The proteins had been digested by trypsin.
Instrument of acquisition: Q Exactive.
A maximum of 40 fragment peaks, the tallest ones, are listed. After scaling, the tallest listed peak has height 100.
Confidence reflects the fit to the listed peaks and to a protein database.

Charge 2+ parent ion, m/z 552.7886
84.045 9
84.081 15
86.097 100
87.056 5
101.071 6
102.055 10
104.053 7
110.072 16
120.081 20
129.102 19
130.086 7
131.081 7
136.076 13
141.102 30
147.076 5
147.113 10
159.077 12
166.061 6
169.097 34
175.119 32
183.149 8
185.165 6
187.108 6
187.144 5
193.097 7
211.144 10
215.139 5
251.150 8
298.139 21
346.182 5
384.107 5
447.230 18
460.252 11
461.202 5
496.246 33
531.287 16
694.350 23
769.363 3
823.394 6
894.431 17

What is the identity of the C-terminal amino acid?
R, arginine.

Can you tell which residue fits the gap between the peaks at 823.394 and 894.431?
That is a gap of 71.037, so it matches alanine (A) (residue mass 71.037).

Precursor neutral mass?
1103.563 Da, calculated as (m/z − 1.00728) × 2.

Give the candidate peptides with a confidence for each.
1. IPAEYAGLDR, 99%

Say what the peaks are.
y1: 175.119
y4: 460.252
y5: 531.287
y6: 694.350
y7: 823.394
y8: 894.431
y9^2+: 496.246
b2: 211.144
a2: 183.149
int PA-CO: 141.102
int PA: 169.097
int PAE: 298.139
int PAEY: 461.202
imm E-H2O: 84.045
imm L/I: 86.097
imm E: 102.055
imm Y: 136.076

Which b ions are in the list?
b2.

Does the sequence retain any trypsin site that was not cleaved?
Count: 0.